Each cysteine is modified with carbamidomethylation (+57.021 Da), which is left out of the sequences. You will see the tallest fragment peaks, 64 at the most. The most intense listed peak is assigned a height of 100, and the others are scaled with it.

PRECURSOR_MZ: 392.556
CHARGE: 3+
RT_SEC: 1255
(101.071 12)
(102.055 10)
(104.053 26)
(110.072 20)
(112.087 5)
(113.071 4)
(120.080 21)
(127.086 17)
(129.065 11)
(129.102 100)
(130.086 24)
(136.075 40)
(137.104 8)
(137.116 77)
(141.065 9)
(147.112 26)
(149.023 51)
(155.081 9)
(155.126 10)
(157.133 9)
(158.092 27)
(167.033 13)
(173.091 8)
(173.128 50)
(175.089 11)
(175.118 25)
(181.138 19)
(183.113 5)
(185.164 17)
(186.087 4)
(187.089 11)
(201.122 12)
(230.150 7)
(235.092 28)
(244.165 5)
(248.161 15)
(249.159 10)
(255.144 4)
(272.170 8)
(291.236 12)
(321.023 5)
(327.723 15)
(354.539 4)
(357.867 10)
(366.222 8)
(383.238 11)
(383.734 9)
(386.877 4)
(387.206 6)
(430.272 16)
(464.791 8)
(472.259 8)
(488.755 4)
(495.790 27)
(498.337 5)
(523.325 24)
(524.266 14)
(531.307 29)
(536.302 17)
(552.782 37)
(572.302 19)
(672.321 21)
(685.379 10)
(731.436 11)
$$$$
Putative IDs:
  NAMKIRDVTK, 99%
PTMs: none | Chemical formula: C49H90N16O15S | Theoretical neutral mass: 1174.6492 Da | Explained intensity: 30% | Backbone bonds with an ion: 6 of 9
Marked peaks:
* 104.05 = imm(M)
* 112.09 = imm(R-NH3)
* 129.10 = y1-H2O
* 130.09 = y1-NH3
* 147.11 = y1
* 158.09 = a2
* 186.09 = b2
* 230.15 = y2-H2O
* 248.16 = y2
* 354.54 = y9^3+
* 366.22 = y6^2+
* 386.88 = precursor-NH3^3+
* 430.27 = y7^2+
* 495.79 = y8^2+
* 531.31 = y9^2+
* 731.44 = y6

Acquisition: The material is from Homo sapiens. Sample conditions: material: cell lysate; method: SILAC, Q Exactive; silac pair: MCF-10A vs MCF-7. Protein digestion was performed with trypsin. MS/MS fragmentation: HCD.